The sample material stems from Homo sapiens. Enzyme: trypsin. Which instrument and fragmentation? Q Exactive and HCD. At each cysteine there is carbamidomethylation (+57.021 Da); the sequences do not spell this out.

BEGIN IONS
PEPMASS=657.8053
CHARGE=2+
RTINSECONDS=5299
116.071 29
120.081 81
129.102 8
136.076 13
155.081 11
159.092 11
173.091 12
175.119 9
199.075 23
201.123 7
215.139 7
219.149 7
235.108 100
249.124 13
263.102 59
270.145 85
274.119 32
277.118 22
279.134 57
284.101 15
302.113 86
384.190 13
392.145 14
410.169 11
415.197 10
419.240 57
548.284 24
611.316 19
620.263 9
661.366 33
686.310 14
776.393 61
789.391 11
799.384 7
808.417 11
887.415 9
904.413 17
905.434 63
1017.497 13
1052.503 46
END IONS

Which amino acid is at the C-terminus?
Arginine, i.e. R.

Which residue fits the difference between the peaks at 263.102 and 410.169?
The gap comes to 147.067. The residue that fits is phenylalanine (F), residue mass 147.068.

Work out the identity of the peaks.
[(235.108, "a(2)"), (120.081, "imm. F"), (905.434, "y(7)"), (776.393, "y(6)"), (263.102, "b(2)"), (419.240, "y(3)"), (1052.503, "y(8)"), (661.366, "y(5)"), (548.284, "y(4)"), (277.118, "FE internal"), (392.145, "FED internal"), (249.124, "FE-CO internal"), (410.169, "b(3)"), (175.119, "y(1)")]

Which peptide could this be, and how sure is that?
DFFEDLEPFR, probability 99%